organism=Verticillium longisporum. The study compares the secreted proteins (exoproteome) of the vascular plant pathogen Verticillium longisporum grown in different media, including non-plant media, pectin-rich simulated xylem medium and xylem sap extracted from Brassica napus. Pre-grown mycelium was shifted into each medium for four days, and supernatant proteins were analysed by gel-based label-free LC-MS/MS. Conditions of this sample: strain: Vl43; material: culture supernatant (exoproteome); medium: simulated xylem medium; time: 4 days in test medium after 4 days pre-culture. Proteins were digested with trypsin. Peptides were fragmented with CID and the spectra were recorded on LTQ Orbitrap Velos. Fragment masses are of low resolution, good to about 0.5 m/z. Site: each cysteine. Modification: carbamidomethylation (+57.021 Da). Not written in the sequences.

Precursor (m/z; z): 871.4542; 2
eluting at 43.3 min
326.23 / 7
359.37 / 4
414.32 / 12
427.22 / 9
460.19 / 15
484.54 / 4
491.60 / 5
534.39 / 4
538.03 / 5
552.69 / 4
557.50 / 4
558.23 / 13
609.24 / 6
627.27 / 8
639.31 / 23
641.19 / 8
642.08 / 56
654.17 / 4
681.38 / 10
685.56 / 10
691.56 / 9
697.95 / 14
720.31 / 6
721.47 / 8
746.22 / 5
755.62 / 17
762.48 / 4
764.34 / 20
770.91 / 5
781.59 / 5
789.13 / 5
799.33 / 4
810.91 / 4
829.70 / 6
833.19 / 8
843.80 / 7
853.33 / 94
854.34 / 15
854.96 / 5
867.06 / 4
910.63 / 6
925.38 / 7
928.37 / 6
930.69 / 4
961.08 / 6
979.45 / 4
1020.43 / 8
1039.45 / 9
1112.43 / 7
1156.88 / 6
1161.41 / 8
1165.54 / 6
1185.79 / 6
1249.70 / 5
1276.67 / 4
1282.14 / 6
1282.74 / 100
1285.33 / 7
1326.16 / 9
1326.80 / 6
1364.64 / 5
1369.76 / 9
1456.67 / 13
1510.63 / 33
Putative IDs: {"LTASSPPYAYSLLGSSK": "99%"}
Error: +0.2 ppm
Bonds covered: 9 of 16
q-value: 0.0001
Measured neutral mass: 1740.894 Da
Order not fixed by the main ion series: L1-T2, A9-Y10, S11-L13, G14-K17
What each peak is:
b5 460.19
y12++ 642.08
b7 654.17
y13++ 685.56
y7 691.56
y15-H2O++ 755.62
y15++ 764.34
b8-H2O 799.33
y9 925.38
y11 1185.79
y12 1282.74
b13 1364.64
y13 1369.76
y14 1456.67
y15-NH3 1510.63